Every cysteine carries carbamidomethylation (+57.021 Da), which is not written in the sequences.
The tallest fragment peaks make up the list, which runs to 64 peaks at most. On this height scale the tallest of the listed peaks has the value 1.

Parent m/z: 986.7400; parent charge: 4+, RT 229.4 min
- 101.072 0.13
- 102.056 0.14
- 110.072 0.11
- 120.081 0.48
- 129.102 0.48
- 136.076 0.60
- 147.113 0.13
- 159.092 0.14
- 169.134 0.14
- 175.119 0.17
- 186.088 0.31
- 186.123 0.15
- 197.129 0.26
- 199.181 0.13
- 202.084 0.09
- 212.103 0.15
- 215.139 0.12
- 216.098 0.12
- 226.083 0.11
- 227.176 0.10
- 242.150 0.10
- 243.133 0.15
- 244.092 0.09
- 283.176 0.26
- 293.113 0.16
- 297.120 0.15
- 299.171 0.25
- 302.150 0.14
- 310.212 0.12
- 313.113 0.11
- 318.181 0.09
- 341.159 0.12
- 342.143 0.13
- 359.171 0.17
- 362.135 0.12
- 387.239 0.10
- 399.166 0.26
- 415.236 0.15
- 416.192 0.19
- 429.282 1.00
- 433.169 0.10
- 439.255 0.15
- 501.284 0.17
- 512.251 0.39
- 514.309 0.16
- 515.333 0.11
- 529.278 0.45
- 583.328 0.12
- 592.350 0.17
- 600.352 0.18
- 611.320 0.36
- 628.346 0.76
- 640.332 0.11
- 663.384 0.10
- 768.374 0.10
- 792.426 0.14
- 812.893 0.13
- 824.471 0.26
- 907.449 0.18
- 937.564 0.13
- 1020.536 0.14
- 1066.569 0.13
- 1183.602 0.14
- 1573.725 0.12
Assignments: 101.072 [imm Q], 102.056 [imm E], 120.081 [imm F], 129.102 [y1-18], 136.076 [imm Y], 147.113 [y1], 169.134 [internal VP-28], 186.088 [internal QG], 186.123 [internal GK], 197.129 [internal VP], 199.181 [internal LI-28], 212.103 [b2], 215.139 [internal IT], 216.098 [internal SQ], 227.176 [internal LI], 242.150 [internal QL], 243.133 [internal LE], 283.176 [internal PGK], 293.113 [internal YE], 299.171 [internal GQL], 302.150 [internal PFG], 310.212 [internal LVP], 318.181 [internal FGL], 341.159 [b3-18], 342.143 [b3-17], 359.171 [b3], 399.166 [b4-17], 415.236 [internal PFGL], 416.192 [b4], 429.282 [y4], 439.255 [internal PVLE], 501.284 [a5], 512.251 [b5-17], 529.278 [b5], 592.350 [y5], 600.352 [a6], 611.320 [b6-17], 628.346 [b6], 663.384 [y6], 792.426 [y7], 824.471 [b8], 907.449 [y8], 1020.536 [y9], 1183.602 [y10], 1573.725 [y13]
Interpretation: NPFGLVPVLEN(deam)SQGQLIYESAITCEYLDEAYPGKK
Confidence in the match: 35%
Competing matches: NPFGLVPVLENSQ(deam)GQLIYESAITCEYLDEAYPGKK [20%]; NPFGLVPVLENSQGQ(deam)LIYESAITCEYLDEAYPGKK [20%]; NPFGLVPVLENSQGQLIYESAITCEYLDEAYPGKK as its M+1 isotope [10%]
Protein: Glutathione S-transferase omega-1 (GSTO1, P78417); Protein positions: 67-101; Precursor neutral mass: 3942.931 Da

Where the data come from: Sample species: Homo sapiens. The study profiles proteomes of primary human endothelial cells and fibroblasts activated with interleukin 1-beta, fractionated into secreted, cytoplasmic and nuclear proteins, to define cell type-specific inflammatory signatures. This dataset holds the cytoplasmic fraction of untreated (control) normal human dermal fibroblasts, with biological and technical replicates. Recorded for this sample: material: primary fibroblasts; treatment: untreated control; extract: cytoplasmic fraction; method: LC-MS/MS data-dependent, Q Exactive, label-free. Protease used: trypsin. Frag. method: HCD.